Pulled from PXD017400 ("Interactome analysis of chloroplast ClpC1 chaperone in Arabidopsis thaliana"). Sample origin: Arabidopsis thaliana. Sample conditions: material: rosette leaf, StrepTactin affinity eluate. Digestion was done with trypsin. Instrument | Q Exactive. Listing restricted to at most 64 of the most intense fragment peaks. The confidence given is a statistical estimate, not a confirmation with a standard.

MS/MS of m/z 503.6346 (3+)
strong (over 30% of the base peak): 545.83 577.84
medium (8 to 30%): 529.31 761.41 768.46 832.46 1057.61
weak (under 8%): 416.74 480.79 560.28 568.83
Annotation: 416.74: y(8)^2, 480.79: y(9)^2, 529.31: y(10)^2, 545.83: y(11)-CH4SO^2, 568.83: y(11)-H2O^2, 577.84: y(11)^2, 768.46: y(8)-CH4SO, 832.46: y(8), 1057.61: y(10)
Ranked matches: {"AGLIPPKPM[+15.9949]VVVGSK": 0.90}
PTMs: oxidation on M9
Theoretical neutral mass: 1507.8796 Da
Backbone bonds with an ion: 4 of 14
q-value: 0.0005
Measured neutral mass: 1507.882 Da
Order not shown by the fragments: A1-I4, P8-K15